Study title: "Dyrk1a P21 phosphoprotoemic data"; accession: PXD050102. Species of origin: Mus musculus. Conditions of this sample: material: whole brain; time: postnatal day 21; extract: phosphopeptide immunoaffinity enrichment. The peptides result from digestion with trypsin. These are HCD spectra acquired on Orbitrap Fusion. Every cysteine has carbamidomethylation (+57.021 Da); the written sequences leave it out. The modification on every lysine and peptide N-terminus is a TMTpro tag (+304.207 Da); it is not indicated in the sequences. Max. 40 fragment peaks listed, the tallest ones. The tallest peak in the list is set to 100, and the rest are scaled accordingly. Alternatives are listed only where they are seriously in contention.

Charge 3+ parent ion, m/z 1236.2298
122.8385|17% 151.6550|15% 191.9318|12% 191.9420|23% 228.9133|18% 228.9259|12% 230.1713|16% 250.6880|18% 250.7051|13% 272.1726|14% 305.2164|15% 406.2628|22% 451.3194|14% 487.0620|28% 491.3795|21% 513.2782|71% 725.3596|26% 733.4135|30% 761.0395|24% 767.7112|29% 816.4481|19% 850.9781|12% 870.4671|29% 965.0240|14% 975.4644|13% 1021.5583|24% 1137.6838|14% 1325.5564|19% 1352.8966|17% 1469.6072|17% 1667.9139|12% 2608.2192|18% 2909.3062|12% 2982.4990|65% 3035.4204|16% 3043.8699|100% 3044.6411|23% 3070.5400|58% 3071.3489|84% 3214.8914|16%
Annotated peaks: 272.1726 y2 | 513.2782 y5 | 725.3596 y7 | 406.2628 b1 | 1137.6838 b5 | 733.4135 b8++ | 1469.6072 y14-H3PO4 | 816.4481 b10-H3PO4++ | 965.0240 b13-H3PO4++ | 1021.5583 b14-H3PO4++ | 305.2164 tag ion
Best hit: TPSKDQEAPS[Phospho]PEALPS[Phospho]PGQES[Phospho]PDGPSPR (prob. 0.85)
Modifications: phosphorylation on S10, phosphorylation on S16 and phosphorylation on S21 | Molecular formula: C136[13C]14H241N36[15N]4O62P3 | Theoretical neutral mass: 3705.6499 Da | Intensity explained: 26% | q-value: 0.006 | Protein match: Striated muscle-specific serine/threonine-protein kinase (Speg, Q62407) | Species: Mus musculus | Observed mass: 3705.668 Da | Residues whose order the peaks leave open: P2-D5, Q6-A8, P9-S21, P22-D23, G24-S26, P27-R28